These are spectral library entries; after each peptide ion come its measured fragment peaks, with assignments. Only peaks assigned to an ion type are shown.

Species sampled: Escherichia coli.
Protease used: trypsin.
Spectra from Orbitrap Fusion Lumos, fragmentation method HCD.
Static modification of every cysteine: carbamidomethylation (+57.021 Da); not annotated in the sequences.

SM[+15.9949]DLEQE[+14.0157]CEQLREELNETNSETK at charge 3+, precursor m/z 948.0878
m/z: 171.077 Int.: 6 <b2-CH4SO>
m/z: 235.076 Int.: 23 <b2>
m/z: 248.162 Int.: 10 <y2>
m/z: 286.105 Int.: 5 <b3-CH4SO>
m/z: 332.093 Int.: 3 <b3-H2O>
m/z: 350.103 Int.: 41 <b3>
m/z: 435.193 Int.: 12 <a4>
m/z: 463.188 Int.: 18 <b4>
m/z: 464.238 Int.: 4 <y4>
m/z: 528.232 Int.: 2 <b5-CH4SO>
m/z: 564.236 Int.: 3 <a5>
m/z: 574.220 Int.: 4 <b5-H2O>
m/z: 578.281 Int.: 4 <y5>
m/z: 592.231 Int.: 15 <b5>
m/z: 679.329 Int.: 7 <y6>
m/z: 720.290 Int.: 6 <b6>
m/z: 725.348 Int.: 10 <y12 2+>
m/z: 775.338 Int.: 3 <b12 2+>
m/z: 781.890 Int.: 7 <y13 2+>
m/z: 808.372 Int.: 6 <y7>
m/z: 845.919 Int.: 8 <y14 2+>
m/z: 863.348 Int.: 4 <b7>
m/z: 904.382 Int.: 9 <b14 2+>
m/z: 910.441 Int.: 13 <y15 2+>
m/z: 919.075 Int.: 3 <y22 3+>
m/z: 922.415 Int.: 15 <y8>
m/z: 926.755 Int.: 23 <parent-CH4SO 3+>
m/z: 942.084 Int.: 29 <parent-H2O 3+>
m/z: 960.924 Int.: 7 <b15 2+>
m/z: 990.457 Int.: 29 <y16 2+>
m/z: 1017.945 Int.: 2 <b16 2+>
m/z: 1035.500 Int.: 9 <y9>
m/z: 1052.980 Int.: 5 <y17-H2O 2+>
m/z: 1061.986 Int.: 55 <y17 2+>
m/z: 1082.468 Int.: 3 <b17 2+>
m/z: 1117.009 Int.: 5 <y18-H2O 2+>
m/z: 1117.503 Int.: 28 <y18-NH3 2+>
m/z: 1126.015 Int.: 70 <y18 2+>
m/z: 1181.531 Int.: 14 <y19-H2O 2+>
m/z: 1190.536 Int.: 100 <y19 2+>
m/z: 1238.568 Int.: 4 <y20-NH3 2+>
m/z: 1247.079 Int.: 39 <y20 2+>
m/z: 1293.583 Int.: 3 <y11>
m/z: 1295.587 Int.: 9 <y21-H2O 2+>
m/z: 1296.084 Int.: 17 <y21-NH3 2+>
m/z: 1298.056 Int.: 3 <b21 2+>
m/z: 1304.592 Int.: 85 <y21 2+>
Chance of being right: 90%